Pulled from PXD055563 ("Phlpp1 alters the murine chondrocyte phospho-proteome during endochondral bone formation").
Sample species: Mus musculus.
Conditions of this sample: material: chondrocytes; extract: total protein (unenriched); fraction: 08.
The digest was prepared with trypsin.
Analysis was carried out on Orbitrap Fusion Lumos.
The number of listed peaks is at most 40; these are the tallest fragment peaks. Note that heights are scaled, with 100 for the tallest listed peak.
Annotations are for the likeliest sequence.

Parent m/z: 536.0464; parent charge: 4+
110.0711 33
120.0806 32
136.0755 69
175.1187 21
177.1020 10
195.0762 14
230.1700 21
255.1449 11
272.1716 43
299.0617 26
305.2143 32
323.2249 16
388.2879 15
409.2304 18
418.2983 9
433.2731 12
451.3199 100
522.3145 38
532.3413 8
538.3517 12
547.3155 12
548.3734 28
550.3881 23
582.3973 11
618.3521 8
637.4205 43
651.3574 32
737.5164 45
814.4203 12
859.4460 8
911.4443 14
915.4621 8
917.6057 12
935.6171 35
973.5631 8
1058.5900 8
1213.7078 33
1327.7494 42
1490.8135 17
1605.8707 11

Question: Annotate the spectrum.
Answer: y1 at 175.1187; y2 at 272.1716; y3 at 409.2304; y4 at 522.3145; y5 at 651.3574; y6 at 814.4203; b1 at 737.5164; b3 at 935.6171; b5 at 1213.7078; b6 at 1327.7494; b7 at 1490.8135; y2-NH3 at 255.1449; y7-NH3 at 911.4443; b3-H2O at 917.6057; imm. H at 110.0711; imm. Y at 136.0755; tag ion at 305.2143

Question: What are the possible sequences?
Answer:
* (+304.21)-K(+304.21)PTYDNYELHPR 99%

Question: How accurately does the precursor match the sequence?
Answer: Error +0.1 ppm vs. calculated m/z 536.0463.